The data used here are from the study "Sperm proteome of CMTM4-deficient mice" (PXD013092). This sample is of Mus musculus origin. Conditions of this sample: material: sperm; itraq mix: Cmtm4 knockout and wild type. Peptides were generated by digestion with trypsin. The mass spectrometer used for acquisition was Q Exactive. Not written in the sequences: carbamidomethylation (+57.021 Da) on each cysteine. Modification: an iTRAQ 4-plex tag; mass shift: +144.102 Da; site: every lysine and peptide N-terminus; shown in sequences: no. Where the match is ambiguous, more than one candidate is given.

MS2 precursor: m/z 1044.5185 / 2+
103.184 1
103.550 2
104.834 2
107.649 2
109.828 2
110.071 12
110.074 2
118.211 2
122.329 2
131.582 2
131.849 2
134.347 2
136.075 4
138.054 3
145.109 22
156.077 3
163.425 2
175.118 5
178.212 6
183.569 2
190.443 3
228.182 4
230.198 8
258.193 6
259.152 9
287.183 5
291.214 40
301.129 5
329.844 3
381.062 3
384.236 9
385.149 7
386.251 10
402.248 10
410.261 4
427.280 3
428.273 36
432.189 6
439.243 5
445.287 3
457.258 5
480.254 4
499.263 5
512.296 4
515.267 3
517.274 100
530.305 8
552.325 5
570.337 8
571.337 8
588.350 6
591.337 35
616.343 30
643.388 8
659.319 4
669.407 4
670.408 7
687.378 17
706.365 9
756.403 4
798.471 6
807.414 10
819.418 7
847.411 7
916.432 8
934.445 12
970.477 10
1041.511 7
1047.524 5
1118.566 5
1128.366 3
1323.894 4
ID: LGSDVACSLAYTDYHK [confident, 99%]
PTMs: only the fixed ones
Mass error: -0.6 ppm
Explained intensity: 71%
Bonds covered: 14 of 15
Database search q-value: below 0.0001
Protein: 2-hydroxyacyl-CoA lyase 2 (Ilvbl, Q8BU33)
Residues: 562-577
Organism: Mus musculus
Precursor neutral mass: 2087.022 Da
Fragment assignments: 110.071 immonium H; 136.075 immonium Y; 145.109 cleaved tag; 230.198 a1; 258.193 b1; 291.214 y1; 301.129 internal-YH; 384.236 b3-18; 402.248 b3; 410.261 y2-18; 428.273 y2; 432.189 internal-ACSL; 499.263 b4-18; 517.274 b4; 588.350 a5; 591.337 y3; 616.343 b5; 687.378 b6; 706.365 y4; 807.414 y5; 819.418 a7; 847.411 b7; 916.432 b8-18; 934.445 b8; 970.477 y6; 1041.511 y7; 1047.524 b9; 1118.566 b10